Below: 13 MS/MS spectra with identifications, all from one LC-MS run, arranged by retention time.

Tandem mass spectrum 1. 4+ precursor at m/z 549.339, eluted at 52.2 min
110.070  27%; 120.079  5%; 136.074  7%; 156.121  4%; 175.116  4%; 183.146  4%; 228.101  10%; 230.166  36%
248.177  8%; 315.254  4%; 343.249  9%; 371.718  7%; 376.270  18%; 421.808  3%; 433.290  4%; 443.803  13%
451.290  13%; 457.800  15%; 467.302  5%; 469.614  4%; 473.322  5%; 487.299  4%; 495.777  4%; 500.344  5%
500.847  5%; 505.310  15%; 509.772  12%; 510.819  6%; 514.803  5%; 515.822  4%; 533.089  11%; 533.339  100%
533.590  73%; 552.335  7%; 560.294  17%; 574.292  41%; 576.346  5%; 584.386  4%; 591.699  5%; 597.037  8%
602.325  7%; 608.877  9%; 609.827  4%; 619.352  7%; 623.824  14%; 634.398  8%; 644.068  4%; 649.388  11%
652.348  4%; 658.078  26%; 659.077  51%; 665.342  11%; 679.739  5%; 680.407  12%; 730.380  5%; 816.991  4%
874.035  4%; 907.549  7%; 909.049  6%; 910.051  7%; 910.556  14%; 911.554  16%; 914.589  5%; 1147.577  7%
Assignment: [TMT6plex]-IVK[TMT6plex]DLM[Oxidation]SK[TMT6plex]AEK[TMT6plex], probable
Bond coverage: 7 of 10; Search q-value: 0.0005; Precursor neutral mass: 2193.327 Da
Matched peaks: {"533.339": "parent-CH4SO^4", "533.590": "parent-CH4SO^4 M+1", "230.166": "cleaved tag", "376.270": "y1", "505.310": "y2", "457.800": "b4^2", "343.249": "b1", "510.819": "y5^2", "467.302": "y4^2", "576.346": "y3", "914.589": "b4", "487.299": "y2-H2O", "315.254": "a1"}

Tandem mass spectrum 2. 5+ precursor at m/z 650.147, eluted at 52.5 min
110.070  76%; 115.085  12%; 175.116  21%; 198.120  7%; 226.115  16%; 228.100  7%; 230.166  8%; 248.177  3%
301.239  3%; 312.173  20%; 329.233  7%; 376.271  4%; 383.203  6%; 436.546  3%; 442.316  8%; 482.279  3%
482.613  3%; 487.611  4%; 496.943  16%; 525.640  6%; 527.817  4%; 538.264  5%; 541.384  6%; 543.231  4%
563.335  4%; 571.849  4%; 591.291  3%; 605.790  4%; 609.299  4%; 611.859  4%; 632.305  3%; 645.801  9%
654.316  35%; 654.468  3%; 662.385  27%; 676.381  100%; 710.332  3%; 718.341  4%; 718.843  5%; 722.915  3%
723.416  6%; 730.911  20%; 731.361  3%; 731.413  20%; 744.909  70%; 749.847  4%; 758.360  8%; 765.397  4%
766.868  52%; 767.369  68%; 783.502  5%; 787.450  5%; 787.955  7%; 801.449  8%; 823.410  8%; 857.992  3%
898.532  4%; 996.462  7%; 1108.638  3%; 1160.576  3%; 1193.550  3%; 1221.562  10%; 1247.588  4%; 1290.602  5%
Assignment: [TMT6plex]-VLVLEDRAPEHIIPQPTQTDRAPEHR, confident
Bond coverage: 21 of 25; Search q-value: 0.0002; Precursor neutral mass: 3245.699 Da
Matched peaks: {"676.381": "b10^2", "110.070": "H immonium", "744.909": "b11^2", "767.369": "y13^2 M+1", "766.868": "y13^2", "654.316": "y11^2", "175.116": "y1", "312.173": "y2", "496.943": "b11^3", "226.115": "internal PQ", "645.801": "y11-NH3^2", "230.166": "cleaved tag", "801.449": "b12^2", "442.316": "b2", "823.410": "y14^2", "758.360": "y13-NH3^2", "198.120": "internal PQ-CO", "329.233": "b1", "383.203": "y6^2", "541.384": "b3", "538.264": "y4", "1290.602": "y11-NH3", "783.502": "b5", "718.843": "y12^2 M+1", "898.532": "b6", "765.397": "y6", "609.299": "y5", "527.817": "b7^2", "563.335": "b8^2", "543.231": "internal PTQTD", "611.859": "b9^2", "605.790": "y10^2", "718.341": "y12^2", "1193.550": "y10-NH3", "591.291": "y5-H2O", "436.546": "y11^3", "654.468": "b4", "857.992": "b13^2", "301.239": "a1", "1108.638": "b8-NH3"}

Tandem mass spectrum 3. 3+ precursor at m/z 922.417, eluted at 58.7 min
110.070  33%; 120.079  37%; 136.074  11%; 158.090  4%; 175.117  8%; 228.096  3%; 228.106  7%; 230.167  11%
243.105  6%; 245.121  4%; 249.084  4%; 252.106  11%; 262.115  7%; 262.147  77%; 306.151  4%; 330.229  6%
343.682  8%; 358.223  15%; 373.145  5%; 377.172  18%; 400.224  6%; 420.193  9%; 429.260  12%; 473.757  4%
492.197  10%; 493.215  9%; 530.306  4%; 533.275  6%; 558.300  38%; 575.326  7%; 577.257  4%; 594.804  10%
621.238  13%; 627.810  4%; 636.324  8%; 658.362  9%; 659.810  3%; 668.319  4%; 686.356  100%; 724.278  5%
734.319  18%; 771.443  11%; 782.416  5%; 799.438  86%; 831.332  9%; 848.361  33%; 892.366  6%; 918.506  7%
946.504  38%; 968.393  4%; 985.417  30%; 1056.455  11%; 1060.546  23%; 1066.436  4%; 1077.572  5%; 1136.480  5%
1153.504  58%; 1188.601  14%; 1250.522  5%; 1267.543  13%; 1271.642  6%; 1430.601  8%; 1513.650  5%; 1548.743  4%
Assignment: [TMT6plex]-QAEQLFNQM[Oxidation]YNPAHNIEDDSR, confident
Bond coverage: 20 of 20; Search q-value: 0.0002; Precursor neutral mass: 2764.229 Da
Matched peaks: {"686.356": "b4", "799.438": "b5", "262.147": "y2", "1153.504": "y10", "946.504": "b6", "558.300": "b3", "120.079": "F immonium", "110.070": "H immonium", "848.361": "y7", "985.417": "y8", "1060.546": "b7", "377.172": "y3", "734.319": "y6", "358.223": "b1", "1188.601": "b8", "1267.543": "y11", "621.238": "y5", "429.260": "b2", "1056.455": "y9", "136.074": "Y immonium", "771.443": "a5", "230.167": "cleaved tag", "252.106": "internal HN", "492.197": "y4", "658.362": "a4", "493.215": "y8^2", "831.332": "y7-NH3", "420.193": "internal NPAH", "175.117": "y1", "1430.601": "y12", "262.115": "internal FN", "918.506": "a6", "243.105": "internal NQ", "1271.642": "b9-CH4SO", "533.275": "internal PAHNI", "330.229": "a1", "1250.522": "y11-NH3", "1136.480": "y10-NH3", "1513.650": "y13-CH4SO", "782.416": "b5-NH3", "968.393": "y8-NH3", "245.121": "y2-NH3", "530.306": "a3", "577.257": "y10^2", "306.151": "internal PAH", "1548.743": "b11-CH4SO", "158.090": "y1-NH3"}

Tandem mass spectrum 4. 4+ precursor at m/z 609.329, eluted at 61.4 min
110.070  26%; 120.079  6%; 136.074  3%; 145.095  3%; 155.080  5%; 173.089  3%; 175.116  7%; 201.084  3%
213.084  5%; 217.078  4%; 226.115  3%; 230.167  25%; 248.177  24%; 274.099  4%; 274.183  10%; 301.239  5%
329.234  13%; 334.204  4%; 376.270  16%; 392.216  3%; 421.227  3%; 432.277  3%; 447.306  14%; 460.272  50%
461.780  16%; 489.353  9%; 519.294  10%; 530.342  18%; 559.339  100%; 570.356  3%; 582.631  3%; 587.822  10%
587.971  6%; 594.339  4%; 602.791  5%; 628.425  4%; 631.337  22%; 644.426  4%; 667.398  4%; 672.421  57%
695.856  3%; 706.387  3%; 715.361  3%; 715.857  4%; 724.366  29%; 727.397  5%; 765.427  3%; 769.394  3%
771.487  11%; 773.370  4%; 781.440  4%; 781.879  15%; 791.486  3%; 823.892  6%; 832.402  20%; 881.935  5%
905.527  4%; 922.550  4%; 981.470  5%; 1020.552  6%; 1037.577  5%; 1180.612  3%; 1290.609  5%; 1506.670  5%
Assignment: [TMT6plex]-VMVIVTDGESHDNYRLK[TMT6plex], confident
Bond coverage: 14 of 16; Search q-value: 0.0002; Precursor neutral mass: 2433.287 Da
Matched peaks: {"559.339": "b3", "672.421": "b4", "460.272": "b2", "724.366": "y10^2", "110.070": "H immonium", "230.167": "cleaved tag", "631.337": "y8^2", "832.402": "y12^2", "376.270": "y1", "461.780": "y5^2", "781.879": "y11^2", "329.234": "b1", "771.487": "b5", "519.294": "y6^2", "587.822": "y7^2", "489.353": "y2", "823.892": "y12-NH3^2", "1020.552": "y6-NH3", "881.935": "y13^2", "301.239": "a1", "1037.577": "y6", "922.550": "y5", "905.527": "y5-NH3", "644.426": "a4", "628.425": "y3-NH3", "274.099": "internal TDG", "715.857": "y10-NH3^2", "217.078": "internal TD", "773.370": "y11-NH3^2", "715.361": "y10-H2O^2", "392.216": "y7^3", "421.227": "y8^3", "695.856": "y9^2", "136.074": "Y immonium", "432.277": "a2", "791.486": "y4-NH3"}

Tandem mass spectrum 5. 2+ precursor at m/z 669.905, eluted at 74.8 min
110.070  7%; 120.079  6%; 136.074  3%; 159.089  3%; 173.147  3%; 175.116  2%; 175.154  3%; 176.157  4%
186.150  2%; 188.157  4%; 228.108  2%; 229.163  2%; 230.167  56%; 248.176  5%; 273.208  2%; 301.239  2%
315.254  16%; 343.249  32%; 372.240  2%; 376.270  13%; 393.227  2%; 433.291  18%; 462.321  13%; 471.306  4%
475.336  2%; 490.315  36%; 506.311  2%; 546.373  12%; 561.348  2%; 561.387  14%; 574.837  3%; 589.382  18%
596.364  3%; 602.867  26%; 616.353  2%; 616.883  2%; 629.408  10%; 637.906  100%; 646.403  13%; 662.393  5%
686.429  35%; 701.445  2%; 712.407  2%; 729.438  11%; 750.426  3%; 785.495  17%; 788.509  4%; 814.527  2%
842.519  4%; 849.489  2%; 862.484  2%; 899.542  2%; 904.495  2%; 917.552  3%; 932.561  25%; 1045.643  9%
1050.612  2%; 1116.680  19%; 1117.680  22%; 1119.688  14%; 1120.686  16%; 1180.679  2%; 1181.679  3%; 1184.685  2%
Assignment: [TMT6plex]-LFVGM[Oxidation]LGK[TMT6plex], confident
Bond coverage: 7 of 7; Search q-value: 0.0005; Precursor neutral mass: 1337.795 Da
Matched peaks: {"637.906": "parent-CH4SO^2", "230.167": "cleaved tag", "490.315": "b2", "686.429": "y5-CH4SO", "343.249": "b1", "932.561": "y7-CH4SO", "589.382": "b3", "433.291": "y2", "785.495": "y6-CH4SO", "315.254": "a1", "561.387": "a3", "376.270": "y1", "462.321": "a2", "646.403": "b4", "546.373": "y3", "729.438": "b5-CH4SO", "629.408": "y4-CH4SO", "120.079": "F immonium", "842.519": "b6-CH4SO", "750.426": "y5", "899.542": "b7-CH4SO", "849.489": "y6"}

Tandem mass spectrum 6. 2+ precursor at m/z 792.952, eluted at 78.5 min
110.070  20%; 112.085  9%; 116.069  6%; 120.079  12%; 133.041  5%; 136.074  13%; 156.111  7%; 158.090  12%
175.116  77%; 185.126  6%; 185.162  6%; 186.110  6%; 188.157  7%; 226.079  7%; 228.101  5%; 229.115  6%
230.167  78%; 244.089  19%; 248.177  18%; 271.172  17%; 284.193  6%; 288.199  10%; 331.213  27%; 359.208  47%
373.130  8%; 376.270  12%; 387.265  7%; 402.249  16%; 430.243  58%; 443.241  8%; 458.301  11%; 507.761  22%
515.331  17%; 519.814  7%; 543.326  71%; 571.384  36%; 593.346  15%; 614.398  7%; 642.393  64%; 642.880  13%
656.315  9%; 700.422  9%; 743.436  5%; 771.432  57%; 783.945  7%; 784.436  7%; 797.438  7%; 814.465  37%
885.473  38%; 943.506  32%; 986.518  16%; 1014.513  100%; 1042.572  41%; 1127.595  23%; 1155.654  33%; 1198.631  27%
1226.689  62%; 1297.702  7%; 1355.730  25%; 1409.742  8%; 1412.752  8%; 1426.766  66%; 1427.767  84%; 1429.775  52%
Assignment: [TMT6plex]-EALVENEIAVLR, confident
Bond coverage: 11 of 11; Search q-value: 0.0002; Precursor neutral mass: 1583.889 Da
Matched peaks: {"1014.513": "b7", "230.167": "cleaved tag", "175.116": "y1", "543.326": "b3", "642.393": "b4", "1226.689": "y11", "430.243": "b2", "771.432": "b5", "359.208": "b1", "1042.572": "y9", "885.473": "b6", "814.465": "y7", "571.384": "y5", "1155.654": "y10", "943.506": "y8", "1198.631": "b9", "331.213": "a1", "1127.595": "b8", "244.089": "internal EN", "515.331": "a3", "271.172": "y2-NH3", "986.518": "a7", "402.249": "a2", "158.090": "y1-NH3", "458.301": "y4", "288.199": "y2", "700.422": "y6", "112.085": "R-NH3 immonium", "373.130": "internal ENE", "1297.702": "b10", "783.945": "parent-H2O^2", "387.265": "y3", "614.398": "a4", "226.079": "internal EN-H2O", "784.436": "parent-NH3^2", "797.438": "y7-NH3", "229.115": "internal VE", "185.126": "internal AL", "284.193": "internal ALV", "743.436": "a5"}

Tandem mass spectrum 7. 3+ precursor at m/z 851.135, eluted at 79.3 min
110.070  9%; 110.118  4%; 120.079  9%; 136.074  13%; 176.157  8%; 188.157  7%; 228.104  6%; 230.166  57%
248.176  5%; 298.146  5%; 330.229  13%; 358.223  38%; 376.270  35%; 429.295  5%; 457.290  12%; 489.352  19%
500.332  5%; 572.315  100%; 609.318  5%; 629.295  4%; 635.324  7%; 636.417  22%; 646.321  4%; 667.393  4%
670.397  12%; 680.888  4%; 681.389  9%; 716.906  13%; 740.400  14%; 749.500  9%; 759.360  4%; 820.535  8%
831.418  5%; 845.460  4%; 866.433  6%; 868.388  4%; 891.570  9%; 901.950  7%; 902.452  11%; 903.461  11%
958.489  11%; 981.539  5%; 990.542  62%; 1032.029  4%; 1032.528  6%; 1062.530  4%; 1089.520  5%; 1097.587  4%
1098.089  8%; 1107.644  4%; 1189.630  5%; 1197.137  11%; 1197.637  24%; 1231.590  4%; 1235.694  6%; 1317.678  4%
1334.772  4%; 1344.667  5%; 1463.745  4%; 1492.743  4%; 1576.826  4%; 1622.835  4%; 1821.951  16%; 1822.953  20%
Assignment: [TMT6plex]-QVDPAYTGRVGASEAALFLK[TMT6plex], confident
Bond coverage: 14 of 19; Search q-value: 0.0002; Precursor neutral mass: 2550.383 Da
Matched peaks: {"572.315": "b3", "990.542": "y17^2", "230.166": "cleaved tag", "358.223": "b1", "376.270": "y1", "636.417": "y3", "489.352": "y2", "740.400": "b5", "136.074": "Y immonium", "330.229": "a1", "457.290": "b2", "903.461": "b6", "958.489": "b17^2", "902.452": "b16^2 M+1", "120.079": "F immonium", "749.500": "y4", "891.570": "y6", "1098.089": "y19^2 M+1", "820.535": "y5", "901.950": "b16^2", "866.433": "b15^2", "1235.694": "y10", "1032.528": "b18^2 M+1", "609.318": "b9^2", "429.295": "a2", "981.539": "y17-H2O^2", "1334.772": "y11", "1097.587": "y19^2", "845.460": "parent-NH3^3", "1032.029": "b18^2", "646.321": "internal PAYTGR", "1107.644": "y8"}

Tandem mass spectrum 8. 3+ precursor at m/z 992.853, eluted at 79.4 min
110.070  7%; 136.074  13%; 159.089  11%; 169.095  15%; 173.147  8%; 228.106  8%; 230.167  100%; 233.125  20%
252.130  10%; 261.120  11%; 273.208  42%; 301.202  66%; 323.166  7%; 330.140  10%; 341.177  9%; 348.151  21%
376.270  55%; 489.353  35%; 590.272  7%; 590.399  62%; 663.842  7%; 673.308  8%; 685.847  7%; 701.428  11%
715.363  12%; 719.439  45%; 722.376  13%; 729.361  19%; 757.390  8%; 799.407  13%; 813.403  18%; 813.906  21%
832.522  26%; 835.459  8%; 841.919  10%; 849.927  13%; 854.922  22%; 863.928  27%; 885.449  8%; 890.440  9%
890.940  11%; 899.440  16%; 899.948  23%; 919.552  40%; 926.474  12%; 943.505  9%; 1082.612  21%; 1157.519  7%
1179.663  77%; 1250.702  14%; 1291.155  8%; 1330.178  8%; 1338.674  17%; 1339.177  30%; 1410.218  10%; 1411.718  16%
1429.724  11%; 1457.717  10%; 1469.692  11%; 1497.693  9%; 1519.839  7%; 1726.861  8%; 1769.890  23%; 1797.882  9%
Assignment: [TMT6plex]-APPYREPSWGSPATAPYSLETLK[TMT6plex], confident
Bond coverage: 14 of 22; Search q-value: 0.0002; Precursor neutral mass: 2975.537 Da
Matched peaks: {"230.167": "cleaved tag", "1179.663": "y8", "301.202": "b1", "590.399": "y3", "376.270": "y1", "719.439": "y4", "273.208": "a1", "919.552": "y6", "489.353": "y2", "1339.177": "y22^2 M+1", "863.928": "b14^2", "832.522": "y5", "899.948": "b15^2 M+1", "1769.890": "a15", "854.922": "b14-H2O^2", "1082.612": "y7", "348.151": "internal PYS", "813.906": "b13^2 M+1", "233.125": "internal PY-CO", "729.361": "b11^2", "813.403": "b13^2", "1338.674": "y22^2", "899.440": "b15^2", "169.095": "internal PA", "1250.702": "y9", "136.074": "Y immonium", "926.474": "b6-NH3", "1429.724": "a11", "159.089": "W immonium", "890.940": "b15-NH3^2", "261.120": "internal PY", "701.428": "y4-H2O", "330.140": "internal PYS-H2O", "1457.717": "b11", "1797.882": "b15", "890.440": "b15-H2O^2", "341.177": "internal PATA", "943.505": "b6", "1726.861": "b14", "1519.839": "y12", "590.272": "internal PYSLE", "685.847": "b10^2"}

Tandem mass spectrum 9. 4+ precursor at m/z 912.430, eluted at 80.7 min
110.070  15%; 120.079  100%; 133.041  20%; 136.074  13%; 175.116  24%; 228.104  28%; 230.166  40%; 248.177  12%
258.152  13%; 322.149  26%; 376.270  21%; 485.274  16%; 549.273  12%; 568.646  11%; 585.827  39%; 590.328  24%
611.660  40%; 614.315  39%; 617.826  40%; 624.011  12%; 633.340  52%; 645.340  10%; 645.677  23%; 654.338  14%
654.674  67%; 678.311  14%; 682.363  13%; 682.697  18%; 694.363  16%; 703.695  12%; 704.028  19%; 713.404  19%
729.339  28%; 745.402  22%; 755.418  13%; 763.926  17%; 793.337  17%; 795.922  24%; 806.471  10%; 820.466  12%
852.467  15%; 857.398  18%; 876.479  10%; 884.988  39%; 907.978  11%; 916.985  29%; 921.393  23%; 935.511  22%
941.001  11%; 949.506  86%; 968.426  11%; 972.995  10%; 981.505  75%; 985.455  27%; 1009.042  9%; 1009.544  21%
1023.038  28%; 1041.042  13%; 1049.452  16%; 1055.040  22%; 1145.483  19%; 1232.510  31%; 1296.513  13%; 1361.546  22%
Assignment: [TMT6plex]-M[Oxidation]DRNK[TMT6plex]DGVVTIEEFIESC[Carbamidomethyl]QQDENIM[Oxidation]R, confident
Bond coverage: 15 of 25; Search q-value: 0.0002; Precursor neutral mass: 3645.691 Da
Matched peaks: {"120.079": "F immonium", "981.505": "b13^2", "654.674": "b13^3", "617.826": "b6^2", "230.166": "cleaved tag", "611.660": "b12^3", "614.315": "y5-CH4SO", "1232.510": "y10-CH4SO", "916.985": "b12^2", "729.339": "y6-CH4SO", "985.455": "y8-CH4SO", "322.149": "y2", "175.116": "y1", "795.922": "b10^2", "921.393": "y7", "1055.040": "b14^2", "745.402": "b9^2", "1361.546": "y11-CH4SO", "133.041": "C(cam) immonium", "704.028": "b14^3 M+1", "1145.483": "y9-CH4SO", "857.398": "y7-CH4SO", "793.337": "y6", "485.274": "y4-CH4SO", "1049.452": "y8", "852.467": "b11^2", "678.311": "y5", "1296.513": "y10", "258.152": "y2-CH4SO", "549.273": "y4", "703.695": "b14^3", "568.646": "b11^3", "907.978": "b12-H2O^2", "972.995": "b13-NH3^2"}

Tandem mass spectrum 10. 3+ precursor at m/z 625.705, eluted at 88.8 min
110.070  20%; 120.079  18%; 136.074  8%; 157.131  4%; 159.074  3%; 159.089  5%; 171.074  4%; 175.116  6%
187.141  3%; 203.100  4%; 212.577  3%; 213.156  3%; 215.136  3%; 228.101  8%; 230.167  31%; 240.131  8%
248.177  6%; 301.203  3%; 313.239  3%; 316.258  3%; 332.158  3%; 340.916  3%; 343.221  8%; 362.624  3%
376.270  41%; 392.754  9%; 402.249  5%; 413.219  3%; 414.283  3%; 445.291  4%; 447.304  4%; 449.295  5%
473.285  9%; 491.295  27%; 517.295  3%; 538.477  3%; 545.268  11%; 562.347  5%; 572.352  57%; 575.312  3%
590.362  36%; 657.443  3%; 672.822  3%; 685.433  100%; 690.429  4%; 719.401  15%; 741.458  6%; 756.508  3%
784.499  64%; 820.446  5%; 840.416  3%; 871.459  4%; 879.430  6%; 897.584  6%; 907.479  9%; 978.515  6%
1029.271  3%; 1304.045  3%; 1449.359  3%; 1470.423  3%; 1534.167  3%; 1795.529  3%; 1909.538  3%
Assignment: [TMT6plex]-ATAVLVIASTEVDK[TMT6plex], confident
Bond coverage: 13 of 13; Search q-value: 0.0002; Precursor neutral mass: 1874.093 Da
Matched peaks: {"685.433": "b5", "784.499": "b6", "572.352": "b4", "376.270": "y1", "590.362": "y3", "230.167": "cleaved tag", "491.295": "y2", "719.401": "y4", "473.285": "b3", "907.479": "y6", "978.515": "y7", "897.584": "b7", "402.249": "b2", "820.446": "y5", "445.291": "a3", "756.508": "a6", "213.156": "internal VL", "657.443": "a5", "301.203": "b1", "159.074": "internal AS"}

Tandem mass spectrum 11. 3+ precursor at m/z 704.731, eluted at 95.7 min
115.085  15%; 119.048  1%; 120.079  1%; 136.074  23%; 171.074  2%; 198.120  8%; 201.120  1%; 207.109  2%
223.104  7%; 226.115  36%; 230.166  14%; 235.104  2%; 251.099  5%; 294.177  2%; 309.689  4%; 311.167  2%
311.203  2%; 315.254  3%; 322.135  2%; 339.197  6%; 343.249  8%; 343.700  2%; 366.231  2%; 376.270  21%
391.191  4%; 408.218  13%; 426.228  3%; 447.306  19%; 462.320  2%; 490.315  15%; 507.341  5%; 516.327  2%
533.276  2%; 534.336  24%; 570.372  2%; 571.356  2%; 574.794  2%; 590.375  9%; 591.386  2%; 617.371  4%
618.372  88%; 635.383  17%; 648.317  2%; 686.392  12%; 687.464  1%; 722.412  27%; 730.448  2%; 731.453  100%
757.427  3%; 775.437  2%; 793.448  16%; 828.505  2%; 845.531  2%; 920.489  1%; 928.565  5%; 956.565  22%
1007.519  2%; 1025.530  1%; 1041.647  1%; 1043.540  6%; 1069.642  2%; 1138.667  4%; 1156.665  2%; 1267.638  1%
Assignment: [TMT6plex]-LFQIPQISYASTSAK[TMT6plex], confident
Bond coverage: 14 of 14; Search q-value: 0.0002; Precursor neutral mass: 2111.171 Da
Matched peaks: {"731.453": "b4", "618.372": "b3", "226.115": "internal PQ", "722.412": "y5", "534.336": "y3", "136.074": "Y immonium", "956.565": "b6", "376.270": "y1", "447.306": "y2", "635.383": "y4", "793.448": "y6", "490.315": "b2", "230.166": "cleaved tag", "590.375": "a3", "343.249": "b1", "198.120": "internal PQ-CO", "223.104": "internal SY-CO", "339.197": "internal QIP", "1043.540": "y8", "251.099": "internal SY", "928.565": "a6", "617.371": "y4-H2O", "1138.667": "b8-H2O", "426.228": "internal PQIS", "315.254": "a1", "516.327": "y3-H2O", "775.437": "y6-H2O", "1156.665": "b8", "207.109": "internal YA-CO", "322.135": "internal SYA", "235.104": "internal YA", "1069.642": "b7", "828.505": "b5", "462.320": "a2", "1025.530": "y8-H2O", "120.079": "F immonium", "1041.647": "a7", "201.120": "internal IS"}

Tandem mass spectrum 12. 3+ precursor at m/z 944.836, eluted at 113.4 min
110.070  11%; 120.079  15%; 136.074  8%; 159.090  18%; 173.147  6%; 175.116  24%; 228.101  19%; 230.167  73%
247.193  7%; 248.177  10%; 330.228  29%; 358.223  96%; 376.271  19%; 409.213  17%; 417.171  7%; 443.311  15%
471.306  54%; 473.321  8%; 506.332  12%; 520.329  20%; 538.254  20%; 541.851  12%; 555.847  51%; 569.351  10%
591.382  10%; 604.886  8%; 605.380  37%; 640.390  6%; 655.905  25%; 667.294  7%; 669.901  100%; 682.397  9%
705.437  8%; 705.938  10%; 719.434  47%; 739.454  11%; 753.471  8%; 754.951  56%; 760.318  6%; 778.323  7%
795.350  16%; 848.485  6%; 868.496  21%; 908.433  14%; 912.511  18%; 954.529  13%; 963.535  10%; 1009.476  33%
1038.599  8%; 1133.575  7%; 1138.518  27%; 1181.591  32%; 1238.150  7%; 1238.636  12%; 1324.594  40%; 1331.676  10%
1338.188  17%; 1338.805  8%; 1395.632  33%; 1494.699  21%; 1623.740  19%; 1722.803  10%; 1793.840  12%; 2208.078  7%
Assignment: [TMT6plex]-QLPNK[TMT6plex]AVEVAWETLQEEFSR, confident
Bond coverage: 17 of 19; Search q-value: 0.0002; Precursor neutral mass: 2831.486 Da
Matched peaks: {"669.901": "b8^2", "358.223": "b1", "230.167": "cleaved tag", "754.951": "b10^2", "471.306": "b2", "555.847": "b6^2", "719.434": "b9^2", "1324.594": "y10", "605.380": "b7^2", "1009.476": "y8", "1395.632": "y11", "1181.591": "y18^2", "330.228": "a1", "1138.518": "y9", "175.116": "y1", "868.496": "internal PNK[TMT6plex]AVE", "1494.699": "y12", "538.254": "y4", "520.329": "b5^2", "1623.740": "y13", "912.511": "b12^2", "159.090": "W immonium", "409.213": "y3", "795.350": "y6", "120.079": "F immonium", "443.311": "a2", "908.433": "y7", "954.529": "b13-NH3^2", "1793.840": "y15", "739.454": "internal PNK[TMT6plex]AV", "1722.803": "y14", "569.351": "internal PNK[TMT6plex]", "682.397": "b4", "1338.805": "b8", "778.323": "y6-NH3", "417.171": "internal WET", "667.294": "y5", "640.390": "internal PNK[TMT6plex]A"}

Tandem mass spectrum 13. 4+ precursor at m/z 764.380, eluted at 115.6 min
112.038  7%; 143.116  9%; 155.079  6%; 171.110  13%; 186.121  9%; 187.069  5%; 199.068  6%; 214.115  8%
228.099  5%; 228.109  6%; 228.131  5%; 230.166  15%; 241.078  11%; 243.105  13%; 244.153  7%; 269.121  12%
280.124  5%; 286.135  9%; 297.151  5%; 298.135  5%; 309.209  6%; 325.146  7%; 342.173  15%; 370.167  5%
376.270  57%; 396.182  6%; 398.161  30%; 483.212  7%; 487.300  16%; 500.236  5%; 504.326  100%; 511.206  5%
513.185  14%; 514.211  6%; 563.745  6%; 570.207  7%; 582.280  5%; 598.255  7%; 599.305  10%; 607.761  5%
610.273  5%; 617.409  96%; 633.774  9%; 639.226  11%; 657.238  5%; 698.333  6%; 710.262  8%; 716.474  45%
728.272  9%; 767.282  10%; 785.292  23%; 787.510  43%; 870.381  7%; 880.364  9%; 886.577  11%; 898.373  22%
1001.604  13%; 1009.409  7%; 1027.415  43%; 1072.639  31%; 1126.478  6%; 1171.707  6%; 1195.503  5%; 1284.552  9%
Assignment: [Acetyl]-SEPGGGEDGSAGLEVSAVQNVADVAVLQK[TMT6plex], probable
Bond coverage: 9 of 28; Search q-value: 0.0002; Precursor neutral mass: 3053.491 Da
Matched peaks: {"504.326": "y2", "617.409": "y3", "376.270": "y1", "716.474": "y4", "787.510": "y5", "1072.639": "y8", "398.161": "internal PGGGE", "487.300": "y2-NH3", "230.166": "cleaved tag", "342.173": "internal VQN", "513.185": "internal PGGGED", "243.105": "internal QN", "171.110": "internal GL", "1001.604": "y7", "269.121": "internal PGGG", "241.078": "b2-H2O", "886.577": "y6", "143.116": "internal GL-CO", "286.135": "internal VAD", "186.121": "internal NV-CO", "214.115": "internal NV", "244.153": "y2-NH3^2", "155.079": "internal PG", "309.209": "y3^2", "1171.707": "y9", "228.131": "internal VQ", "187.069": "internal GE"}

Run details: Sampled organism(s): Mus musculus. Experimental condition: run type: fraction series; material: striatum; mixed conditions: vehicle + L-dopa and sitagliptin + L-dopa; fraction: fraction 09. The proteins underwent trypsin digestion. MS instrument: Orbitrap Exploris 240 | fragmentation: HCD.